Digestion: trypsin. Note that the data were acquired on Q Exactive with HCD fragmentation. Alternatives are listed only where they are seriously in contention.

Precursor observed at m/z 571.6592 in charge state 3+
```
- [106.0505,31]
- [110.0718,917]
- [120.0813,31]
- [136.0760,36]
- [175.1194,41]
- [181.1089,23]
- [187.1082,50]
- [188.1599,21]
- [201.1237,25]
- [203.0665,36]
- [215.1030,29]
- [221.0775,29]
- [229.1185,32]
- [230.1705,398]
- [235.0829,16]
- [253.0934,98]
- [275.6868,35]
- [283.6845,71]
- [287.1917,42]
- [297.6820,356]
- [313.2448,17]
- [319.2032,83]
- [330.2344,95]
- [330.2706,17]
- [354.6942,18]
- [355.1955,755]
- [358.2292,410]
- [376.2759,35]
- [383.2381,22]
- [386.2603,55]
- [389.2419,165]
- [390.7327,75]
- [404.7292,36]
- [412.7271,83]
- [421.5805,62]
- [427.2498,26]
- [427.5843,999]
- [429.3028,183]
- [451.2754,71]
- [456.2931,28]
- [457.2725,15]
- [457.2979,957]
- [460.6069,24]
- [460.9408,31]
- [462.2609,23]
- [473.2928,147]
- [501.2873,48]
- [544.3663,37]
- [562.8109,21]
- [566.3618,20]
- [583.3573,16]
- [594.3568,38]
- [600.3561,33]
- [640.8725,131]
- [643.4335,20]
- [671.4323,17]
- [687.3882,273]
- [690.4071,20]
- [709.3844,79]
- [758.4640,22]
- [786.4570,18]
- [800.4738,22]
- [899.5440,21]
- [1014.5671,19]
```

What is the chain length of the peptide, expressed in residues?
Length: 12 residues.

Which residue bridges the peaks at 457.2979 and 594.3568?
The gap comes to 137.0589. The residue that fits is histidine (H), residue mass 137.0589.

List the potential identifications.
* (+229.16)-GAVHDVK(+229.16)DVLDS, probability 99%

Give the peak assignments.
y1 +S 106.0505; y2 +D 221.0775; b1 +(+229.16)-G 287.1917; b2 +A 358.2292; b3 +V 457.2979; b4 +H 594.3568; b4(2+) 297.6820; b5 +D 709.3844; b5(2+) 355.1955; b6(2+) +V 404.7292; b7(2+) +K(+229.16) 583.3573; b8(2+) +D 640.8725; b9(2+) +V 690.4071; y2-H2O 203.0665; a2 330.2344; a3 429.3028; a4 566.3618; internal DV-CO 187.1082; internal LD-CO 201.1237; internal DV 215.1030; internal LD 229.1185; internal HD 253.0934; internal K(+229.16)D 473.2928; internal VK(+229.16)DV 671.4323; internal DVK(+229.16)D 687.3882; imm H 110.0718; intact tag 230.1705

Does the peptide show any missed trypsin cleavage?
1 missed: after K7.

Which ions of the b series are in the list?
b1, b2, b3, b4, b5, b6, b7, b8 and b9.